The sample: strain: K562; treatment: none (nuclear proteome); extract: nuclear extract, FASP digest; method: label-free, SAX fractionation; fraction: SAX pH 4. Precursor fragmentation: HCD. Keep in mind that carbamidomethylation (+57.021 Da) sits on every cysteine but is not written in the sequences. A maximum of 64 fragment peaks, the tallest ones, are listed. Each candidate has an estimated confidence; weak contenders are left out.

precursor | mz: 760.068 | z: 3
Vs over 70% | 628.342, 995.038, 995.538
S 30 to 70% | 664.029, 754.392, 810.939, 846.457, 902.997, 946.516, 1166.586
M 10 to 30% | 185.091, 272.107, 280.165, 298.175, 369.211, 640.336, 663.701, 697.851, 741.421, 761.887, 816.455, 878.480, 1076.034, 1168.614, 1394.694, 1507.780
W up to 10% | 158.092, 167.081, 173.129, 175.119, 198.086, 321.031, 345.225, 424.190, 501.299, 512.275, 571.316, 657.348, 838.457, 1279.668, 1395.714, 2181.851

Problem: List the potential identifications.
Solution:
  GTMPSLALLDLSSNHLGPEGLR	almost certain, 99%

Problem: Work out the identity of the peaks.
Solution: [(158.092, "y1-NH3"), (167.081, "internal PS-H2O"), (175.119, "y1"), (185.091, "internal PS"), (272.107, "b3-H2O"), (280.165, "internal PSL-H2O"), (298.175, "internal PSL"), (345.225, "y3"), (369.211, "internal PSLA"), (571.316, "y5"), (628.342, "y6"), (640.336, "y12++"), (697.851, "y13++"), (741.421, "y7"), (754.392, "y14++"), (810.939, "y15++"), (846.457, "y16++"), (878.480, "y8"), (902.997, "y17++"), (946.516, "y18++"), (995.038, "y19++"), (995.538, "y19++ isotope"), (1166.586, "y11"), (1279.668, "y12"), (1394.694, "y13"), (1507.780, "y14")]

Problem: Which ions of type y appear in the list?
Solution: y1, y3, y5, y6, y7, y8, y11, y12, y13, y14, y15, y16, y17, y18 and y19.